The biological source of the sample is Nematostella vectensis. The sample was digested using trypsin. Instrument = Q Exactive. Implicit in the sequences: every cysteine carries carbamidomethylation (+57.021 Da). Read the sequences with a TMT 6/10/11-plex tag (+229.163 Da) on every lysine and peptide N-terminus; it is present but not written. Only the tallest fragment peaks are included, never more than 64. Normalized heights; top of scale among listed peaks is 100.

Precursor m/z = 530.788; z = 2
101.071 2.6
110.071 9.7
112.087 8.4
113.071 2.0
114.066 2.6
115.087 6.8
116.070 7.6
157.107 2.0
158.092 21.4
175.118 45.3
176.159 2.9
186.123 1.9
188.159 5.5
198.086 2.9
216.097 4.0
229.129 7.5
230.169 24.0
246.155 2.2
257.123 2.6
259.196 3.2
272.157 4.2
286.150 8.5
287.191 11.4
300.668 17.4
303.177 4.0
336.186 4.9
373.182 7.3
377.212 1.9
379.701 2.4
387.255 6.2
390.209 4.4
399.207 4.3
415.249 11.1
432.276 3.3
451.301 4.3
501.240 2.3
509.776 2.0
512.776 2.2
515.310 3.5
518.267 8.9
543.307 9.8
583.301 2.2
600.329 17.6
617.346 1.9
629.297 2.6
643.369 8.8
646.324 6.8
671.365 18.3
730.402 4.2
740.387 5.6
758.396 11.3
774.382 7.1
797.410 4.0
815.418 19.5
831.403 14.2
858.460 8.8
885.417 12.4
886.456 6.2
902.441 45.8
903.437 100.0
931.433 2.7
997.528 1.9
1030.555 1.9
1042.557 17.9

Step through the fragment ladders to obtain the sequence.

The precursor's neutral mass is 1059.561 Da, given m/z 530.788 and charge 2+.

y-ion ladder, read starting at the C-terminus, from H2O plus a proton (19.018):
y1 175.118: +156.100 = R
y2 246.155: +71.037 = A
y3 303.177: +57.022 = G
y4 390.209: +87.032 = S
y ion 518.267: +128.058 = perhaps Q, or A + G (order unknown)
y ion 646.324: +128.057 = Q
y ion 774.382: +128.058 = Q
Mass difference, last y ion to MH+: 286.19 = G with the terminal +229.16

b series, N-terminal end first, starting from the mass of a proton (1.007):
b1 287.191: +286.184 = G with the terminal +229.16
b2 415.249: +128.058 = Q
b3 543.307: +128.058 = Q
b4 600.329: +57.022 = G
b5 671.365: +71.036 = A
b6 758.396: +87.031 = S
b7 815.418: +57.022 = G
b8 886.456: +71.038 = A
Gap between the last b ion and the whole peptide (MH+, less water): 156.10 = R

The peptide in the match is GQQGASGAR, at 1059.562 Da by calculation.

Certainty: high, 99%
Peak identities:
  101.071 imm. Q
  112.087 imm. R-17
  157.107 y1-18
  158.092 y1-17
  175.118 y1
  198.086 internal GAS-18
  216.097 internal GAS
  229.129 y2-17
  230.169 whole tag
  246.155 y2
  257.123 internal QQ
  259.196 a1
  286.150 y3-17
  287.191 b1
  303.177 y3
  373.182 y4-17
  387.255 a2
  390.209 y4
  415.249 b2
  501.240 y6-17
  515.310 a3
  518.267 y6
  543.307 b3
  583.301 b4-17
  600.329 b4
  629.297 y7-17
  643.369 a5
  646.324 y7
  671.365 b5
  730.402 a6
  740.387 b6-18
  758.396 b6
  774.382 y8
  797.410 b7-18
  815.418 b7
  858.460 a8
  886.456 b8